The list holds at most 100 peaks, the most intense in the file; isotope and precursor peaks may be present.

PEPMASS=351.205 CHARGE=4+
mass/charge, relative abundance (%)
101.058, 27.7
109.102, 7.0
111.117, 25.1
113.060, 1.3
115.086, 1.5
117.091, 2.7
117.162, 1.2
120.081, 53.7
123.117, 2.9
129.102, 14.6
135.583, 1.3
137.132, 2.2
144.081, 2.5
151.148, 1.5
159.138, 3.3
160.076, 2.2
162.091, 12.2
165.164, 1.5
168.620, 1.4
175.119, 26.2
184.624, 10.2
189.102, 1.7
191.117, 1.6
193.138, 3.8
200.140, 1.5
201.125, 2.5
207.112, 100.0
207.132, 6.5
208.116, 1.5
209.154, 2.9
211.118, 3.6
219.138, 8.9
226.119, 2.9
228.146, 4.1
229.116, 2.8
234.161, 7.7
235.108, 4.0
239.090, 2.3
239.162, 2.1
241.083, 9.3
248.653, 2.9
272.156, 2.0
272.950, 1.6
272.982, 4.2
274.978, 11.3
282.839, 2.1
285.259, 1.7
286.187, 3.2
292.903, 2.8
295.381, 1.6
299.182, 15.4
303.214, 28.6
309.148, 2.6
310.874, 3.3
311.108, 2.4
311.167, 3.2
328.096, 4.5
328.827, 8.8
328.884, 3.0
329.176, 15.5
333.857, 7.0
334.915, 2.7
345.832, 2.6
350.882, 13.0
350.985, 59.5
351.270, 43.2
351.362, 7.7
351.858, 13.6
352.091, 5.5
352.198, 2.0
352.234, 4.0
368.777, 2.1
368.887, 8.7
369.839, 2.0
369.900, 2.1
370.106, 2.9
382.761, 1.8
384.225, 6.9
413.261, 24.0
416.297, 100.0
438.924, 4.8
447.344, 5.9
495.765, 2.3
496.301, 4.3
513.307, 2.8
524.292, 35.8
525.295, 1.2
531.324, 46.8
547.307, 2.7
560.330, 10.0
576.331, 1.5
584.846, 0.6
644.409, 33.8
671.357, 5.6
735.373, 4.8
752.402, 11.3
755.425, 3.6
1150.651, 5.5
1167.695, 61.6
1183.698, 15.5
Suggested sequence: SFARAPQLDLKR, 99%
Elemental formula: C62H104N20O17; Theoretical neutral mass: 1400.7888 Da; Share of listed intensity explained: 46%; Backbone bonds with an ion: 7 of 11; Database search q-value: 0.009; From protein: Secretogranin-1 (Chgb, P16014); Residues: 588-599; Taxon: Mus musculus; Precursor neutral mass: 1400.791 Da; Order taken from the database: A3-Q7
Peak labels: 120.081 imm F, 175.119 y1+, 200.140 y3-NH3++, 201.125 int(LD-CO), 207.112 a2+, 208.116 a2+ iso1, 226.119 int(PQ), 228.146 int(AR), 229.116 int(LD), 235.108 b2+, 286.187 y2-NH3+, 299.182 int(ARA), 303.214 y2+, 416.297 y3+, 438.924 y11+++, 531.324 y4+, 644.409 y5+, 1167.695 y10+

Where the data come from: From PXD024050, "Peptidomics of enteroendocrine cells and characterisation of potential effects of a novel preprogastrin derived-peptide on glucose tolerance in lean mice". The material is from Mus musculus. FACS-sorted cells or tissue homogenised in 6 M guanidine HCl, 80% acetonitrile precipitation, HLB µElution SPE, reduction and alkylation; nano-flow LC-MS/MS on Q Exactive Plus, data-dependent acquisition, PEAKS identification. Enzyme: none (no digestion step).